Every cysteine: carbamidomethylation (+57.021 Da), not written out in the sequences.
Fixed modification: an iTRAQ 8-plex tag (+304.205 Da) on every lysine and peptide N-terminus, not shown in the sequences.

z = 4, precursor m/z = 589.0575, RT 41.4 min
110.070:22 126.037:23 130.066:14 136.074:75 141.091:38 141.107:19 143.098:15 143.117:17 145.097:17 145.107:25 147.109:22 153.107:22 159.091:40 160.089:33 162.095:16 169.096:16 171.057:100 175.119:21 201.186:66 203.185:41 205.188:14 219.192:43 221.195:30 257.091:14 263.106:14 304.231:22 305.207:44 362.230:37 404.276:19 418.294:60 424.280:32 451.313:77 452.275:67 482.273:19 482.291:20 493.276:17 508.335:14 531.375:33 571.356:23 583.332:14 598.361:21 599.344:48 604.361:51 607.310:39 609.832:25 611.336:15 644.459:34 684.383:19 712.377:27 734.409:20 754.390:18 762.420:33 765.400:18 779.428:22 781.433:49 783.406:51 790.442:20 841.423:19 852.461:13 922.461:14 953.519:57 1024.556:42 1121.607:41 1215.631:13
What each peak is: [(953.52, "y9"), (781.43, "y7"), (1121.61, "b8-NH3"), (607.31, "b3"), (362.23, "b1"), (110.07, "immonium H"), (175.12, "y1"), (841.42, "b5"), (684.38, "y6"), (754.39, "b4"), (493.28, "b2"), (922.46, "b6-H2O"), (583.33, "y5"), (1215.63, "y11"), (852.46, "y8")]
Likeliest peptide: GMNFSVVVFDTAPTGHTLR, probability 99%
PTMs: only the fixed ones | Formula: C98[13C]7H165N28[15N]O30S | Error: -8.2 ppm | Explained intensity: 20% | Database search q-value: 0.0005 | Source protein: ATPase GET3 (Get3, O54984) | Organism: Mus musculus | Observed mass: 2352.201 Da | Residues whose order the peaks leave open: F9-D10, G15-L18

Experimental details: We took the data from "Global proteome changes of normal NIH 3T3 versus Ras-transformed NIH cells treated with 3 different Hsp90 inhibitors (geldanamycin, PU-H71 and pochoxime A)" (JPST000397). The material is from Mus musculus. The sample: material: cultured fibroblast cells; time: 24 h treatment; medium: DMEM with 10% fetal bovine serum; mixed in run: normal NIH-3T3 and Ras-transformed NIH-3T3 cells treated with vehicle (DMSO), geldanamycin, PU-H71 or pochoxime A. Enzyme: trypsin. Data were collected on TripleTOF 5600.